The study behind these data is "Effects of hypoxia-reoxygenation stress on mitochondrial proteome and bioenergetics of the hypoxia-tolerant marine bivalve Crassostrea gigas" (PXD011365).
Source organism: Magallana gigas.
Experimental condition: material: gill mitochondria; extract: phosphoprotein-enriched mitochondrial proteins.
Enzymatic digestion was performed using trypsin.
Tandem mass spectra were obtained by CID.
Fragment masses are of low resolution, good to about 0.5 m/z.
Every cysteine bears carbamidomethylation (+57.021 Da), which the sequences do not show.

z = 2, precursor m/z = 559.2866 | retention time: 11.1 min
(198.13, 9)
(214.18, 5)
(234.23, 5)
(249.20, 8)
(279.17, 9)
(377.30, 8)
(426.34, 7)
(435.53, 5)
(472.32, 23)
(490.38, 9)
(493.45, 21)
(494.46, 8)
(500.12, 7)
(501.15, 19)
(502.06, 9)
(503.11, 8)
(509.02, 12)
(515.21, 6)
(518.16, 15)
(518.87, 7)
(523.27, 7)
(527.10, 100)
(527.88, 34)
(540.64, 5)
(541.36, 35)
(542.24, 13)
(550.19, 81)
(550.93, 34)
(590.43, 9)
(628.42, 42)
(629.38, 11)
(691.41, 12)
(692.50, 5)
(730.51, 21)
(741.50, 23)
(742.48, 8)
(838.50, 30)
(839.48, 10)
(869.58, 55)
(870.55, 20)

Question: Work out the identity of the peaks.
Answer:
234.23  y2 +SK
472.32  y4 +TH
628.42  y6 +GV
741.50  y7 +L
869.58  y9 +GA
435.53  y9(2+)
509.02  y10(2+) +M(ox)
249.20  b2 +TM(ox)
377.30  b4 +GA
490.38  b5 +L
426.34  y9-H2O(2+)
550.19  precursor-H2O(2+)
629.38  y6+i
742.48  y7+i
870.55  y9+i

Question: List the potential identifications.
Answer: TM(ox)GALGVTHSK (confident, 99%)